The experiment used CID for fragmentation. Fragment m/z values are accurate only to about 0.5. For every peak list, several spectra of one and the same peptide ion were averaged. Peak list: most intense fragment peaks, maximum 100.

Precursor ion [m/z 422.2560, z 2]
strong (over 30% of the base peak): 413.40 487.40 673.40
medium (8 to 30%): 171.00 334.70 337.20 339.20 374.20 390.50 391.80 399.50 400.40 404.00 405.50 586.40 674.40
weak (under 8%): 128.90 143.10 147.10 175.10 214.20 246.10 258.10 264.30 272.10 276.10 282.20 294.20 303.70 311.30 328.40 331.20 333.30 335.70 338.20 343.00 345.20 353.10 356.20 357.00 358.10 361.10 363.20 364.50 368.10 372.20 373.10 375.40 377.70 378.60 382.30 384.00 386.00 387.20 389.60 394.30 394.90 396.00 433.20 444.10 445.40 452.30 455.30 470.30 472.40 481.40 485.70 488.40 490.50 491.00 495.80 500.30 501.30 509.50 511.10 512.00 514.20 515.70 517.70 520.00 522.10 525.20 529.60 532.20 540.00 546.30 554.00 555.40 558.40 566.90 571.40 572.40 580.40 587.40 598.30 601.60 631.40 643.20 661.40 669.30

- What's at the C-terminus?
  The residue is arginine (R).

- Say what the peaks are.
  {"a(2)": 143.10, "b(2)": 171.00, "y(1)": 175.10, "y(2)": 246.10, "b(3)": 258.10, "y(6)++": 337.20, "b(4)-H2O": 339.20, "y(3)": 374.20, "y(3) iso1": 375.40, "precursor-H2O++": 413.40, "b(5)-H2O": 452.30, "y(4)": 487.40, "y(4) iso1": 488.40, "y(5)": 586.40, "y(5) iso1": 587.40, "b(6)": 598.30, "y(6)": 673.40, "y(6) iso1": 674.40}

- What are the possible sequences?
  AVSVIQAR (99%)

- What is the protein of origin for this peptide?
  Ubiquitin carboxyl-terminal hydrolase 2 (uch2, Q9UUB6), residues 195 to 202.